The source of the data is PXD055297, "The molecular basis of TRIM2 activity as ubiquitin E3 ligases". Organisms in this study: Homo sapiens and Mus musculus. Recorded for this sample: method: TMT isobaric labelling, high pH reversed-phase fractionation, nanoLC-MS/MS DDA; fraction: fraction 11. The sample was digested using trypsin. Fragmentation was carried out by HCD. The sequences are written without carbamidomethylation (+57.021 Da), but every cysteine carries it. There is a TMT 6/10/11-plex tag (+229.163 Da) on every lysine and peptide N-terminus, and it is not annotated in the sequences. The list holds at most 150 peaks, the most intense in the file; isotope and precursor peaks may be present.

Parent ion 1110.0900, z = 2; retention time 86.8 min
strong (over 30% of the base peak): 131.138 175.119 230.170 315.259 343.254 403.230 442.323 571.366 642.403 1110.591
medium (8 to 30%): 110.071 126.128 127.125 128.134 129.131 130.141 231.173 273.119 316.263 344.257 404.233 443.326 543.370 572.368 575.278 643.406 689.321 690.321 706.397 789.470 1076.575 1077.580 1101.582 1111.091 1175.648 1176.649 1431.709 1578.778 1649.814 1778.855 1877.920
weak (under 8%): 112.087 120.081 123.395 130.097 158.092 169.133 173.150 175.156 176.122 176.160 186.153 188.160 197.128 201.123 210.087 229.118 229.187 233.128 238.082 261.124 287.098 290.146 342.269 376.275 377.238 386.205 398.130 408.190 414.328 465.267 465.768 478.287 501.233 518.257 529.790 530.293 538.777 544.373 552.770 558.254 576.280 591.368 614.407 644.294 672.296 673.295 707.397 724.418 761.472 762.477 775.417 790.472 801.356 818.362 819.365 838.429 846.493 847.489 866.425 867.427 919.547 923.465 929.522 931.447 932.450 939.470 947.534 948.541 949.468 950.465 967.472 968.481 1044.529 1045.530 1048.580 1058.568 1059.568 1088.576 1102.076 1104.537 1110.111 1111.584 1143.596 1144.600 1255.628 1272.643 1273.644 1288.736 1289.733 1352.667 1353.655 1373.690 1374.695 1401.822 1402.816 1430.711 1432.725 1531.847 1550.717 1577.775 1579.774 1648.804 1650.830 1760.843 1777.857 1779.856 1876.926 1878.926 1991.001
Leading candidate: IVEAFGTEVLLENGDIDR
Confidence in the match: 99%
Alternative assignments: none
Modified residues: only the fixed ones
Chemical formula: C95[13C]4H160N23[15N]O33
Calculated monoisotopic mass: 2218.1684 Da
Error: -1.3 ppm
Bond coverage: 17 of 17
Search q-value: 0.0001
From protein: Dephospho-CoA kinase domain-containing protein (Dcakd, Q8BHC4)
Residues: 49-66
Taxon: Mus musculus
Fragment annotation:
112.087  imm R-NH3
120.081  imm F
126.128  tag reporter
127.125  tag reporter
128.134  tag reporter
129.131  tag reporter
130.141  tag reporter
131.138  tag reporter
158.092  y1-NH3
175.119  y1
176.122  y1+i
201.123  VE-CO internal
229.118  VE internal
230.170  intact tag
231.173  intact tag+i
273.119  y2-NH3
287.098  NGD internal
290.146  y2
315.259  a1
316.263  a1+i
343.254  b1
344.257  b1+i
386.205  y3-NH3
403.230  y3
404.233  y3+i
414.328  a2
442.323  b2
443.326  b2+i
501.233  y4-NH3
518.257  y4
543.370  a3
544.373  a3+i
558.254  y5-NH3
571.366  b3
572.368  b3+i
575.278  y5
576.280  y5+i
614.407  a4
642.403  b4
643.406  b4+i
672.296  y6-NH3
673.295  y6-NH3+i
689.321  y6
690.321  y6+i
761.472  a5
762.477  a5+i
789.470  b5
790.472  b5+i
818.362  y7
819.365  y7+i
846.493  b6
847.489  b6+i
919.547  a7
929.522  b7-H2O
931.447  y8
932.450  y8+i
947.534  b7
948.541  b7+i
1044.529  y9
1045.530  y9+i
1048.580  a8
1058.568  b8-H2O
1059.568  b8-H2O+i
1076.575  b8
1077.580  b8+i
1101.582  precursor-NH3^2
1102.076  precursor-NH3^2+i
1143.596  y10
1144.600  y10+i
1175.648  b9
1176.649  b9+i
1272.643  y11
1273.644  y11+i
1288.736  b10
1289.733  b10+i
1373.690  y12
1401.822  b11
1430.711  y13
1577.775  y14
1648.804  y15
1760.843  y16-NH3
1777.857  y16
1876.926  y17